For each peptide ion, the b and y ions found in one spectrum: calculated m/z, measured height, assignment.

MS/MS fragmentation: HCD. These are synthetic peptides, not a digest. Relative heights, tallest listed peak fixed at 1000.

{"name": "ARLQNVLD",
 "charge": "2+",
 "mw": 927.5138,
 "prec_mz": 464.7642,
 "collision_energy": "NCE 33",
 "ms2": {"134.045": [80, "y1+"], "228.146": [30, "b2+"], "235.148": [30, "b4++"], "247.129": [180, "y2+"], "292.169": [120, "b5++"], "341.230": [30, "b3+"], "341.703": [50, "b6++"], "469.288": [170, "b4+"], "583.331": [1000, "b5+"], "682.399": [730, "b6+"], "795.484": [60, "b7+"]}}

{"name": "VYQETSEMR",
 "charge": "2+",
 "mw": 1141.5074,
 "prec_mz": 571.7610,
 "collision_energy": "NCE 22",
 "ms2": {"175.119": [40, "y1+"], "263.139": [510, "b2+"], "306.159": [90, "y2+"], "312.145": [20, "y5++"], "391.198": [270, "b3+"], "435.202": [70, "y3+"], "440.695": [680, "y7++"], "520.240": [120, "b4+"], "522.234": [610, "y4+"], "621.288": [40, "b5+"], "623.282": [350, "y5+"], "752.324": [630, "y6+"], "837.362": [20, "b7+"], "880.383": [1000, "y7+"], "968.403": [10, "b8+"], "1043.446": [100, "y8+"]}}

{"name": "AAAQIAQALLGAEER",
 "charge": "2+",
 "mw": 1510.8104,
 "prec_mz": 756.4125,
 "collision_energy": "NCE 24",
 "ms2": {"143.081": [70, "b2+"], "175.119": [50, "y1+"], "214.119": [100, "b3+"], "304.162": [90, "y2+"], "342.177": [490, "b4+"], "433.204": [190, "y3+"], "455.261": [460, "b5+"], "504.241": [150, "y4+"], "526.298": [250, "b6+"], "561.263": [920, "y5+"], "649.857": [120, "y12++"], "654.357": [150, "b7+"], "674.347": [450, "y6+"], "685.375": [80, "y13++"], "725.394": [230, "b8+"], "787.431": [390, "y7+"], "838.478": [220, "b9+"], "858.468": [430, "y8+"], "951.562": [170, "b10+"], "986.527": [470, "y9+"], "1008.584": [40, "b11+"], "1057.564": [1000, "y10+"], "1079.621": [30, "b12+"], "1170.648": [340, "y11+"], "1298.706": [40, "y12+"]}}

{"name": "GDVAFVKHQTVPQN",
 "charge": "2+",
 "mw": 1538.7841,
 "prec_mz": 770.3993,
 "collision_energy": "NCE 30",
 "ms2": {"261.119": [60, "y2+"], "272.124": [60, "b3+"], "343.161": [60, "b4+"], "358.172": [1000, "y3+"], "457.241": [40, "y4+"], "490.230": [60, "b5+"], "542.283": [30, "b10++"], "589.298": [30, "b6+"], "704.373": [30, "b13++"], "951.501": [50, "y8+"], "982.510": [40, "b9+"], "1083.558": [60, "b10+"], "1182.627": [500, "b11+"]}}

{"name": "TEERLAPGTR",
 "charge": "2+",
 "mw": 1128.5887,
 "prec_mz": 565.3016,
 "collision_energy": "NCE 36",
 "ms2": {"175.119": [320, "y1+"], "231.098": [170, "b2+"], "333.188": [20, "y3+"], "360.140": [30, "b3+"], "385.735": [300, "y7++"], "430.241": [410, "y4+"], "450.257": [1000, "y8++"], "501.278": [280, "y5+"], "514.778": [30, "y9++"], "516.241": [130, "b4+"], "614.362": [320, "y6+"], "629.325": [60, "b5+"], "700.362": [290, "b6+"], "854.437": [100, "b8+"], "955.484": [70, "b9+"]}}